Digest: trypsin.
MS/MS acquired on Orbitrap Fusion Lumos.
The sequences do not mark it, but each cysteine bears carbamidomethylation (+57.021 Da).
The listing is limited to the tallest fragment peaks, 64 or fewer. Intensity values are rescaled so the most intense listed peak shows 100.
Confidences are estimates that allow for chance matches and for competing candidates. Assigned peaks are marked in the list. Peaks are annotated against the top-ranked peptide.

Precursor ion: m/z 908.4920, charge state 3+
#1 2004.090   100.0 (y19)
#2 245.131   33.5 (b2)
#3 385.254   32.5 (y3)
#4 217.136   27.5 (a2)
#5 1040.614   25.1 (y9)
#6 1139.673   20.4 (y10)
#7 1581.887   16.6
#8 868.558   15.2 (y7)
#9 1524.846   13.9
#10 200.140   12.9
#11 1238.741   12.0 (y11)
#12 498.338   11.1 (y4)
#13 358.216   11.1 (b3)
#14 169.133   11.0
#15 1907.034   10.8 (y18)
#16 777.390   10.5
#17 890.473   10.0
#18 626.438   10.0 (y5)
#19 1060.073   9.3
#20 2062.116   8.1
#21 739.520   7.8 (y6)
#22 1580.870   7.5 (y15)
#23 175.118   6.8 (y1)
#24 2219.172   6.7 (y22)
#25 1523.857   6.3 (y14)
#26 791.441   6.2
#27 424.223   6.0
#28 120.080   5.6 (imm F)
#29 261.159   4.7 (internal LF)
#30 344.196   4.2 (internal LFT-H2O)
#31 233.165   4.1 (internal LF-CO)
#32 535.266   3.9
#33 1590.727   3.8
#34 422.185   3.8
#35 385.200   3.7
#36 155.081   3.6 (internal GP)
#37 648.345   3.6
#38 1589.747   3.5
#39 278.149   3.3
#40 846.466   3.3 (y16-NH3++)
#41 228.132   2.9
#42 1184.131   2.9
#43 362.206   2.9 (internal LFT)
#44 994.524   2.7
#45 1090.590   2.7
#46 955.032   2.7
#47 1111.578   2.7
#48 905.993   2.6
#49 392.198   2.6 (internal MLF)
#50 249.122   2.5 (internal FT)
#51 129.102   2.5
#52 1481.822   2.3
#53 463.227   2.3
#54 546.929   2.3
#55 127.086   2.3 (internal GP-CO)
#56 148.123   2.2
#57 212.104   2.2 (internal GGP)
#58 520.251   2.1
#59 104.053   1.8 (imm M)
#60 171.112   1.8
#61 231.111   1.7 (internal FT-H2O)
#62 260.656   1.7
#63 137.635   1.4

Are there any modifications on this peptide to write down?
No.

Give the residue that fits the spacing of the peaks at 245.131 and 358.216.
The gap comes to 113.085. The residue that fits is leucine or isoleucine (L/I), residue mass 113.084.

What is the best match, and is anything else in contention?
#1 IMLFTGGPPTQGPGMVVGDELKIPIR | high

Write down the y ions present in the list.
y1, y3, y4, y5, y6, y7, y9, y10, y11, y14, y15, y18, y19 and y22.

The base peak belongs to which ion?
You are looking at y19 at m/z 2004.090, which corresponds to the last 19 residues (PPTQGPGMVVGDELKIPIR), charge 1+.

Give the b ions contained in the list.
b2 and b3.